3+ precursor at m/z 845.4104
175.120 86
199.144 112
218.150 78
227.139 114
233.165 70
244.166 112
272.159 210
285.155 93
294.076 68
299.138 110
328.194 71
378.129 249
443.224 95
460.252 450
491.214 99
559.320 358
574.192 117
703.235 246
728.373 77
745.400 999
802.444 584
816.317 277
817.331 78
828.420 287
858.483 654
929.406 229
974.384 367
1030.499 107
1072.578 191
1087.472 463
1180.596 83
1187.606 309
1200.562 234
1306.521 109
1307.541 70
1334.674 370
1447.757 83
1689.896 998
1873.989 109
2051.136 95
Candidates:
#1 [+57.0215]-LTPSNC[+57.0215]DELLFDDVIWVNQAK, probability 65%
#2 something unlisted, probability 35%
Matched peaks: y2 (218.150), a2 (244.166), b2 (272.159), int. FDD (378.129), y4-NH3 (443.224), y4 (460.252), int. LFDD (491.214), y5 (559.320), int. PSNC[+57.0215]D (574.192), int. PSNC[+57.0215]DE (703.235), y6-NH3 (728.373), y6 (745.400), y7 (858.483), b8 (974.384), y9 (1072.578), b9 (1087.472), y10 (1187.606), b10 (1200.562), y11 (1334.674), y12 (1447.757), y14 (1689.896)

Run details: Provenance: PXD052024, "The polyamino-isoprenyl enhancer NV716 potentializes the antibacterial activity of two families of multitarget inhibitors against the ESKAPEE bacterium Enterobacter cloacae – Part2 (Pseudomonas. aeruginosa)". The biological material was derived from Pseudomonas aeruginosa BWHPSA046. Sample details: strain: PAO1; material: total cell lysate; extract: streptavidin enrichment of desthiobiotin-clicked proteins. Digestion enzyme: trypsin. Acquisition was done on Q Exactive Plus. Note that fragments of known charge are reported as if singly charged.